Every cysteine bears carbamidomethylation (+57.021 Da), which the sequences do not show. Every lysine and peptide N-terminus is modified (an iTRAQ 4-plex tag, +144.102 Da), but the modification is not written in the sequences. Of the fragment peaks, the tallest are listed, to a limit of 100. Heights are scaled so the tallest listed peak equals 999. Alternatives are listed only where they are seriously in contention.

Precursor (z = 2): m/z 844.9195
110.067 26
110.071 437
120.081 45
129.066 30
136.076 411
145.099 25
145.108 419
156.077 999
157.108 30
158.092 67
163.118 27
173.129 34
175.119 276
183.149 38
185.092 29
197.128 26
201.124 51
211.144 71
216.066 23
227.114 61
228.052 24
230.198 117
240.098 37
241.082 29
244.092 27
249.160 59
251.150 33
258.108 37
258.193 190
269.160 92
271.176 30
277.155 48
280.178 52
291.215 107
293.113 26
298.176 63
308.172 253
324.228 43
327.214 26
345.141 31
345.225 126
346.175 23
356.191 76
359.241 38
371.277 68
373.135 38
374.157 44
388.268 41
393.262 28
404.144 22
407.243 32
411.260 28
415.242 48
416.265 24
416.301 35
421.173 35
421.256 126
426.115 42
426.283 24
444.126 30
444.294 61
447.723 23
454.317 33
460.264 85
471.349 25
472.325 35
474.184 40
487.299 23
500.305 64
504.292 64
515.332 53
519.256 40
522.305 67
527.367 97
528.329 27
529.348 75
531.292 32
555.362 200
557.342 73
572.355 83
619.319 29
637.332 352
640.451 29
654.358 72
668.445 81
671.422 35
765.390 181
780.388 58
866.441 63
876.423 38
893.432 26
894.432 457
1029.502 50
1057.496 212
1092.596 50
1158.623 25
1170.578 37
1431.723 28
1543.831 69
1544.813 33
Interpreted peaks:
y1	156.08
y2	269.16
y3	356.19
y4	519.26
b1	308.17
b2	421.26
b3	522.31
b4	637.33
b5	765.39
b6	894.43
b7	1057.50
b8	1170.58
y2-H2O	251.15
b3-H2O	504.29
b4-H2O	619.32
b6-H2O	876.42
a1	280.18
a2	393.26
a6	866.44
a7	1029.50
SI-CO internal	173.13
SI internal	201.12
QE-H2O internal	240.10
DQ internal	244.09
YI-CO internal	249.16
QE internal	258.11
YI internal	277.16
EY internal	293.11
TDQ internal	345.14
DQE internal	373.14
QEY internal	421.17
TDQE internal	474.18
imm H	110.07
imm Y	136.08
whole tag	145.11
Proposed sequence: YITDQEYIYSIH
Assignment confidence: 99%
Alternative assignments: none
Mods: only the fixed ones | Elemental formula: C76[13C]3H113N16[15N]O24 | Calculated monoisotopic mass: 1687.8215 Da | Error: +1.7 ppm | Backbone bonds with an ion: 11 of 11 | From protein: Epididymis-specific alpha-mannosidase (Man2b2, O54782) | Neutral mass: 1687.824 Da | Order taken from the database: none

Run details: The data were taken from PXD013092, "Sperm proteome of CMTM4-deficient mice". Sample: Mus musculus. Recorded for this sample: material: sperm; itraq mix: Cmtm4 knockout and wild type. Protease used: trypsin. Data were collected on Q Exactive.